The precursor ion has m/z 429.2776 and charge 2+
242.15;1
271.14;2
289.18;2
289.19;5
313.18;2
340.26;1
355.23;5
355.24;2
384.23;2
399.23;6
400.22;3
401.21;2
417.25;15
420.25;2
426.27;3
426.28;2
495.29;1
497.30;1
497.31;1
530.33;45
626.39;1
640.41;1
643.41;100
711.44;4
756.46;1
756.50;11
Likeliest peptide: TLLLQAAK - firm, 99%
Chemical formula: C39H72N10O11; Precursor error: +2.8 ppm; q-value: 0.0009; Precursor neutral mass: 856.541 Da
Explained peaks: LQ internal (242.15), QAA internal (271.14), y3 (289.19), LLL internal (340.26), y4-H2O (399.23), y4-NH3 (400.22), y4 (417.25), LLQA internal (426.27), y5 (530.33), y6-NH3 (626.39), b6 (640.41), y6 (643.41), b7 (711.44), y7 (756.50)

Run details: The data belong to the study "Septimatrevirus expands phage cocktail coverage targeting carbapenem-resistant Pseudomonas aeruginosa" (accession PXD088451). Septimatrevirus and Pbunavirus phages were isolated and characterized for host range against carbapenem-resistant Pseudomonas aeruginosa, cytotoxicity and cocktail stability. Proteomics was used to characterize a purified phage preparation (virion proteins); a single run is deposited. Protease: trypsin. Source instrument: timsTOF HT.